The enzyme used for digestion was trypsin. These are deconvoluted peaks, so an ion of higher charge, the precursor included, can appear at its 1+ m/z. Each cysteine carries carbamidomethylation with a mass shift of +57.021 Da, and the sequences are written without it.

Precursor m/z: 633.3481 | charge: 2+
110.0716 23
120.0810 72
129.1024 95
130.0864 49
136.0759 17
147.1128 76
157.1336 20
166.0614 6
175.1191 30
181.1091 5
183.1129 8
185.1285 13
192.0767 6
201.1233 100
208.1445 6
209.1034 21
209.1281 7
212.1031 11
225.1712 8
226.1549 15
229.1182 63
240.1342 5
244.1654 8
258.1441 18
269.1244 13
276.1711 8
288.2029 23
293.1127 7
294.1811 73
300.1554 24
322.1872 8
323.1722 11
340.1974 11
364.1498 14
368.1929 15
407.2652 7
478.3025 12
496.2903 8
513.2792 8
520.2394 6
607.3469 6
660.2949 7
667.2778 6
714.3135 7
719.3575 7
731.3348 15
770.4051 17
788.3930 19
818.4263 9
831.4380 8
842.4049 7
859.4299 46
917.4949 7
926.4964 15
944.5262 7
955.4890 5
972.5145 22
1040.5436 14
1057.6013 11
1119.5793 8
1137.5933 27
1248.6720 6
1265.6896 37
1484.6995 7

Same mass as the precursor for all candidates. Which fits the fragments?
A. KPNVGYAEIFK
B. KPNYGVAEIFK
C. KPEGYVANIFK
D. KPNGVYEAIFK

Answer: D
Matching b and y ions: 14 for A, 12 for B, 9 for C and 16 for D.

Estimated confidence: firm, 99%
Assignments:
120.0810	imm. F
129.1024	y1-18
130.0864	y1-17
136.0759	imm. Y
147.1128	y1
157.1336	int. AI-28
185.1285	int. AI
208.1445	b2-18
209.1281	b2-17
212.1031	int. PN
226.1549	b2
240.1342	b5-17^2
269.1244	int. PNG
276.1711	y2-18
293.1127	int. YE
294.1811	y2
322.1872	b3-18
323.1722	b3-17
340.1974	b3
364.1498	int. YEA
368.1929	int. PNGV
407.2652	y3
478.3025	y4
496.2903	b5
607.3469	y5
660.2949	int. PNGVYE
770.4051	y6
788.3930	b7
831.4380	a8
842.4049	b8-17
859.4299	b8
926.4964	y8
955.4890	b9-17
972.5145	b9
1040.5436	y9
1119.5793	b10
1137.5933	y10
1265.6896	parent